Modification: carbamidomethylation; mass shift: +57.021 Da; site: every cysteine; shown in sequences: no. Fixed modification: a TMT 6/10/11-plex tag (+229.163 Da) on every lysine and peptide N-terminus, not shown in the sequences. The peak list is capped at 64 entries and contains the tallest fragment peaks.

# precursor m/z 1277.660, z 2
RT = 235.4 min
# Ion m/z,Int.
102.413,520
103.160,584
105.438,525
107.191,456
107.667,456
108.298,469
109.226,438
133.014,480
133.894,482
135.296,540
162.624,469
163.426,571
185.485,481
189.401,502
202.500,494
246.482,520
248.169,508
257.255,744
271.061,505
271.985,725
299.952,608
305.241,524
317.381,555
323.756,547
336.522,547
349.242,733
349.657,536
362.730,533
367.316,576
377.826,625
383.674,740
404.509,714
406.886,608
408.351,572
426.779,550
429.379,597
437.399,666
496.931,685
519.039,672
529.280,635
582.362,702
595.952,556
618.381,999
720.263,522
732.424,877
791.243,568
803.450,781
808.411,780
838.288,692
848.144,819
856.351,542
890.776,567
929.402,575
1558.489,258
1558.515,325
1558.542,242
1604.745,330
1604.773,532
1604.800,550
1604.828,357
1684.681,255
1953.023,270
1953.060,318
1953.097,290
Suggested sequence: FLQNAFGPVPSPFDCFLVNR
Confidence in the match: 0.90
Calculated mass: 2553.3041 Da | Explained intensity: 13% | Protein's organism: Mytilus galloprovincialis | Order not shown by the fragments: F1-Q3, G7-D14, C15-R20
Labelled peaks: 349.242 -> a1, 618.381 -> b3, 732.424 -> b4, 803.450 -> b5, 808.411 -> y6, 1604.800 -> y14

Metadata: Organism(s): Mytilus galloprovincialis. Recorded for this sample: run type: fraction series; material: gills; mixed conditions: control, solvent control (acetone) and TDCPP 10 µg/L at 7 and 28 days; extract: high pH reversed-phase peptide fraction; fraction: fraction 8. The sample was digested using trypsin. Instrument used: LTQ Orbitrap Elite.